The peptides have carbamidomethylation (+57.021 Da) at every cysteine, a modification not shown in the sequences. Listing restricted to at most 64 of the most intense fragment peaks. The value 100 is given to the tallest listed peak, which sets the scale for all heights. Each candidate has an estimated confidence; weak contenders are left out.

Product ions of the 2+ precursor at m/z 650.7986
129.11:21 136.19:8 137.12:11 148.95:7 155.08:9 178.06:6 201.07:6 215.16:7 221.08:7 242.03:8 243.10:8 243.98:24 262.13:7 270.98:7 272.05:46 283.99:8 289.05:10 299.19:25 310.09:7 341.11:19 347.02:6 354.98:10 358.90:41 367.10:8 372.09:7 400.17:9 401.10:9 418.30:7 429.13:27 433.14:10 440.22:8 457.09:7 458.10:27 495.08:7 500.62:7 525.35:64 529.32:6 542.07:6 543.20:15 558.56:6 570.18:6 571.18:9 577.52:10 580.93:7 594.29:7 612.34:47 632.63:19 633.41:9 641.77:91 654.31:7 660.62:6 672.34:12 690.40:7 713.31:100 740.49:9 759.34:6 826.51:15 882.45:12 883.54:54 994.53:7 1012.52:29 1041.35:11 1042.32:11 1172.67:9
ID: QCEGITSPEGSK(+8.01) 99%
Modified residues: a heavy SILAC label on K12; Chemical formula: C45[13C]6H85N13[15N]2O22S; Calculated mass: 1299.5856 Da; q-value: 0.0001; Neutral mass: 1299.583 Da
What each peak is: y7 (713.31) | p-H2O 2+ (641.77) | y5 (525.35) | y9 (883.54) | y6 (612.34) | b2-NH3 (272.05) | y10 (1012.52) | b4-NH3 (458.10) | y3 (299.19) | y8 (826.51) | b6-NH3 (672.34) | y1-H2O (137.12) | b2 (289.05) | b5-NH3 (571.18) | y11 (1172.67) | b3-NH3 (401.10) | y1 (155.08) | b3-H2O (400.17) | b2-H2O (270.98) | y6-H2O (594.29) | y10-H2O (994.53) | b3 (418.30) | b4-H2O (457.09) | b5-H2O (570.18) | b7-NH3 (759.34)

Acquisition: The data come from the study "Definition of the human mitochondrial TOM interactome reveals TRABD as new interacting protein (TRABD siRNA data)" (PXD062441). Species of origin: Homo sapiens. Experimental condition: strain: HEK293 Flp-In T-REx; material: whole cell lysate; medium: SILAC DMEM high glucose with 10% dialyzed FBS; time: 72 h after siRNA transfection; silac mix: TRABD siRNA versus non-targeting siRNA. Digestion was done with trypsin. The fragmentation method was HCD, and the measurements were made on Orbitrap Ascend. Fragment tolerance: 0.5 m/z.